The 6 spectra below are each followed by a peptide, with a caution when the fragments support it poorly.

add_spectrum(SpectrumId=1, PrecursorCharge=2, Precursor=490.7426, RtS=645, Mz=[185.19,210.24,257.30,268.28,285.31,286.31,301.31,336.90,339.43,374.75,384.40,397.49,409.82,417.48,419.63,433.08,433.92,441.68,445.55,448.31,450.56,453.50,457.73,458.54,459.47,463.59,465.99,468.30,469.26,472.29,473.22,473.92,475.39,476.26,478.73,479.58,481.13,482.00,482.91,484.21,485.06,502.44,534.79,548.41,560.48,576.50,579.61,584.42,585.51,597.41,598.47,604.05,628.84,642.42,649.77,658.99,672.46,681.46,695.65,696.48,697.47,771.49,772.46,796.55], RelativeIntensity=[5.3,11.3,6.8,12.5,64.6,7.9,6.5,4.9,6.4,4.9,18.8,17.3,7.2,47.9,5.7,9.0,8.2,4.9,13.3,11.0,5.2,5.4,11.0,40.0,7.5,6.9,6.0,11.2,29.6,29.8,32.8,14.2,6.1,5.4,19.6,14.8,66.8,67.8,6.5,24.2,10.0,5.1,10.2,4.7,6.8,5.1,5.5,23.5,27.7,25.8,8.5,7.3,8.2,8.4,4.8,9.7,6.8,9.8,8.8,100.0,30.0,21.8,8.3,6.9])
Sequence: FHVEEEGK[+6.0201] (firm)
Modifications: a heavy SILAC label on K8 | Calculated mass: 979.4706 Da | Order taken from the database: G7-K8
Peaks accounted for:
* 210.24 = y2
* 339.43 = y3
* 468.30 = y4
* 597.41 = y5
* 696.48 = y6
* 417.48 = y7^2+
* 285.31 = b2
* 384.40 = b3
* 642.42 = b5
* 771.49 = b6
* 482.00 = p-H2O^2+
* 598.47 = y5 iso1
* 697.47 = y6 iso1
* 772.46 = b6 iso1

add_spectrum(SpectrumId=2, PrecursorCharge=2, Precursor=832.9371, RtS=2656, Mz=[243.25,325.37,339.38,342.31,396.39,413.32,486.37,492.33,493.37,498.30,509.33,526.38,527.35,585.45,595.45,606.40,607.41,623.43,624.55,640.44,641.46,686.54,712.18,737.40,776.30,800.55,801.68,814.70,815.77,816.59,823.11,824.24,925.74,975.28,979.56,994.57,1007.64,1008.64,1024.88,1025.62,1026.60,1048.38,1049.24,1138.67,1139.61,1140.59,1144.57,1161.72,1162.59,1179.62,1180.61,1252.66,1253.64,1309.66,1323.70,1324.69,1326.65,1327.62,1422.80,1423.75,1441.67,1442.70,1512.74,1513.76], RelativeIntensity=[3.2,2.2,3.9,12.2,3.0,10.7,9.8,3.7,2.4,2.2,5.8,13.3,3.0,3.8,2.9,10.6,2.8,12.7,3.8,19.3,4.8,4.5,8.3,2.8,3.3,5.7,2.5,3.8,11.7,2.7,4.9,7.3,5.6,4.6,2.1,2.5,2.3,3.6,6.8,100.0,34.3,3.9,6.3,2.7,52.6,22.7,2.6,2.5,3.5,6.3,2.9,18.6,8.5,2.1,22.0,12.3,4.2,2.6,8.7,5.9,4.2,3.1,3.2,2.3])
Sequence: NQVALNPQNTVFDAK[+6.0201] (firm)
Modifications: a heavy SILAC label on K15 | Calculated mass: 1663.8625 Da | Order taken from the database: N1-Q2
Peaks accounted for:
* 339.38 = y3
* 486.37 = y4
* 585.45 = y5
* 686.54 = y6
* 800.55 = y7
* 1025.62 = y9
* 1139.61 = y10
* 1252.66 = y11
* 1323.70 = y12
* 1422.80 = y13
* 712.18 = y13^2+
* 243.25 = b2
* 342.31 = b3
* 413.32 = b4
* 526.38 = b5
* 640.44 = b6
* 737.40 = b7
* 979.56 = b9
* 1179.62 = b11
* 1326.65 = b12
* 1441.67 = b13
* 1512.74 = b14
* 1007.64 = y9-H2O
* 1008.64 = y9-NH3
* 325.37 = b3-NH3
* 396.39 = b4-NH3
* 509.33 = b5-NH3
* 623.43 = b6-NH3
* 1161.72 = b11-H2O
* 1162.59 = b11-NH3
* 1309.66 = b12-NH3
* 498.30 = a5
* 527.35 = b5 iso1
* 624.55 = b6-NH3 iso1
* 641.46 = b6 iso1
* 801.68 = y7 iso1
* 1026.60 = y9 iso1
* 1140.59 = y10 iso1
* 1180.61 = b11 iso1
* 1253.64 = y11 iso1
* 1324.69 = y12 iso1
* 1327.62 = b12 iso1
* 1442.70 = b13 iso1
* 1513.76 = b14 iso1

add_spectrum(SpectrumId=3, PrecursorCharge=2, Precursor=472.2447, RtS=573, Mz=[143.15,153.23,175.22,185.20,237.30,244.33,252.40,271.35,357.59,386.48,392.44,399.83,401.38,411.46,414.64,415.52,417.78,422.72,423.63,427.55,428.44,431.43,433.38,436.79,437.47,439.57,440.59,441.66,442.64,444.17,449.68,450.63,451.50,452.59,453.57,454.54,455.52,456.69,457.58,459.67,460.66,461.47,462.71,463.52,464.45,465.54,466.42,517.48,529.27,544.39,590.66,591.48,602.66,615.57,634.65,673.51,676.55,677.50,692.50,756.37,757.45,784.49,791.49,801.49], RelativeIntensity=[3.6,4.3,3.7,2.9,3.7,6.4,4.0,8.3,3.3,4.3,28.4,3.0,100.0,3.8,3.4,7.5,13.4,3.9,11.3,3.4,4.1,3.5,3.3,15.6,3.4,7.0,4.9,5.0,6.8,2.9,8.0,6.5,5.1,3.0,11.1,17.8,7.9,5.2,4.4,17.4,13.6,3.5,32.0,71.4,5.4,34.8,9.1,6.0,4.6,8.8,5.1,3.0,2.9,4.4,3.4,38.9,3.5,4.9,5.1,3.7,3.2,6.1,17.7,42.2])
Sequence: AAQEEYVK[+6.0201] (firm)
Modifications: a heavy SILAC label on K8 | Calculated mass: 942.4754 Da | Order taken from the database: none
Peaks accounted for:
* 153.23 = y1
* 252.40 = y2
* 415.52 = y3
* 544.39 = y4
* 673.51 = y5
* 801.49 = y6
* 401.38 = y6^2+
* 436.79 = y7^2+
* 143.15 = b2
* 271.35 = b3
* 529.27 = b5
* 692.50 = b6
* 791.49 = b7
* 784.49 = y6-NH3
* 392.44 = y6-H2O^2+
* 463.52 = p-H2O^2+

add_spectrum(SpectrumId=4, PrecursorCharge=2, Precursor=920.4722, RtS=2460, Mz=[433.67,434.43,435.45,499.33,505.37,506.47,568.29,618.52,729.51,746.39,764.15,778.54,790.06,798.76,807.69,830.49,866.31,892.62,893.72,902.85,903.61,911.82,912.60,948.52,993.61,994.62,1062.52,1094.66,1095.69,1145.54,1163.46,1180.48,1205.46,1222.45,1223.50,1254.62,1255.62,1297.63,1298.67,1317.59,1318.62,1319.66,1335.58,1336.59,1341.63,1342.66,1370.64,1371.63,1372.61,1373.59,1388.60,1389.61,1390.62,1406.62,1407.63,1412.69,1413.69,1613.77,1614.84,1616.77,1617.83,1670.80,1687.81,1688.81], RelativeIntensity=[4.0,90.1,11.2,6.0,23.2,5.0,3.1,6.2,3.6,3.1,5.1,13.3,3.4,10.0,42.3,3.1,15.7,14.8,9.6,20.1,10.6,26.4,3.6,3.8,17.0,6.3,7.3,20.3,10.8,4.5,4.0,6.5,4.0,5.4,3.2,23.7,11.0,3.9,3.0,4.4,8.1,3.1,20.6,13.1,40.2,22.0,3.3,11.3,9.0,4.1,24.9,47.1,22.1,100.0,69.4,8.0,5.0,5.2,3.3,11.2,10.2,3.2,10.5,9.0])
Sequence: IISNASC[+57.0215]TTNC[+57.0215]LAPLAK[+6.0201] (firm)
Modifications: carbamidomethylation on C7, carbamidomethylation on C11 and a heavy SILAC label on K17 | Calculated mass: 1838.9326 Da | Order taken from the database: S3-N4, P14-L15
Peaks accounted for:
* 434.43 = y4
* 505.37 = y5
* 618.52 = y6
* 778.54 = y7
* 892.62 = y8
* 993.61 = y9
* 1094.66 = y10
* 1254.62 = y11
* 1341.63 = y12
* 1412.69 = y13
* 1613.77 = y15
* 807.69 = y15^2+
* 499.33 = b5
* 746.39 = b7
* 948.52 = b9
* 1062.52 = b10
* 1222.45 = b11
* 1335.58 = b12
* 1406.62 = b13
* 1616.77 = b15
* 1687.81 = b16
* 568.29 = b6-H2O
* 830.49 = b8-NH3
* 1205.46 = b11-NH3
* 1317.59 = b12-H2O
* 1318.62 = b12-NH3
* 1388.60 = b13-H2O
* 1389.61 = b13-NH3
* 1670.80 = b16-NH3
* 911.82 = p-H2O^2+
* 435.45 = y4 iso1
* 506.47 = y5 iso1
* 893.72 = y8 iso1
* 994.62 = y9 iso1
* 1095.69 = y10 iso1
* 1223.50 = b11 iso1
* 1255.62 = y11 iso1
* 1319.66 = b12-NH3 iso1
* 1336.59 = b12 iso1
* 1342.66 = y12 iso1
* 1390.62 = b13-NH3 iso1
* 1407.63 = b13 iso1
* 1413.69 = y13 iso1
* 1614.84 = y15 iso1
* 1617.83 = b15 iso1
* 1688.81 = b16 iso1

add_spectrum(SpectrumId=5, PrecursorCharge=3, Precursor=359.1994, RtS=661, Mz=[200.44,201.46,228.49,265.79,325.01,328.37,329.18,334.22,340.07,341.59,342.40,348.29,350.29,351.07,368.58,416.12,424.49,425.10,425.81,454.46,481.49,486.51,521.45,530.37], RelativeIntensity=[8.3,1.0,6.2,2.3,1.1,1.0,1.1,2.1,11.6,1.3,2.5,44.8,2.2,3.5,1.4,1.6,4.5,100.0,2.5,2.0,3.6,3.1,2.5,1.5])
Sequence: not identified

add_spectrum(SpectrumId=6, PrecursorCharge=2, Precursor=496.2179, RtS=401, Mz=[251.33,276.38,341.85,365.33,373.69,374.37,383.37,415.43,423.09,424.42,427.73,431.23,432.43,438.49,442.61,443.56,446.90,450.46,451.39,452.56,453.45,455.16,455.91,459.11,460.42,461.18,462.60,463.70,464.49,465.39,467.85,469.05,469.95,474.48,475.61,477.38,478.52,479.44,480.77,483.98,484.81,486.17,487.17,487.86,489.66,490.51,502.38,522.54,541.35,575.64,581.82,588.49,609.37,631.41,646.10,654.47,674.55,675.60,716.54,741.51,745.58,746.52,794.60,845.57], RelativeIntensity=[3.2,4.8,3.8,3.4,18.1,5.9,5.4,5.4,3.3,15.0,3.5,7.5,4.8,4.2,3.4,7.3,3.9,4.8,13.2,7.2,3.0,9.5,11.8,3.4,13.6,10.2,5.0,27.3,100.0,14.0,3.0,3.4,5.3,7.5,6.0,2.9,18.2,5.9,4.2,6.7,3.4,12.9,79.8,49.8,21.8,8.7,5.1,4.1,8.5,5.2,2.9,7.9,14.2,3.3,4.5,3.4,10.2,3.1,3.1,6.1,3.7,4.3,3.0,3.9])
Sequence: SGTHNM[+15.9949]YR[+10.0083] (good)
Modifications: oxidation on M6 and a heavy SILAC label on R8 | Calculated mass: 990.4217 Da | Order taken from the database: S1-G2, N5-R8
Peaks accounted for:
* 609.37 = y4
* 373.69 = y5^2+
* 424.42 = y6^2+
* 487.17 = p-H2O^2+

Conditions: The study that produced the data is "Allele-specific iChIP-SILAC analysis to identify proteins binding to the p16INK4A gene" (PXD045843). The sample originates from Homo sapiens. SILAC heavy/light cells mixed, anti-FLAG iChIP, short SDS-PAGE cut into 6 gel pieces, in-gel trypsin digestion; nano-LC C18 reversed phase on LTQ Orbitrap Velos. Recorded for this sample: strain: HCT116; material: cells; treatment: anti-FLAG immunoprecipitation (iChIP of p16INK4A locus). For digestion, trypsin was used. Instrument: LTQ Orbitrap Velos; fragmentation: CID. Fragment tolerance: 0.5 m/z.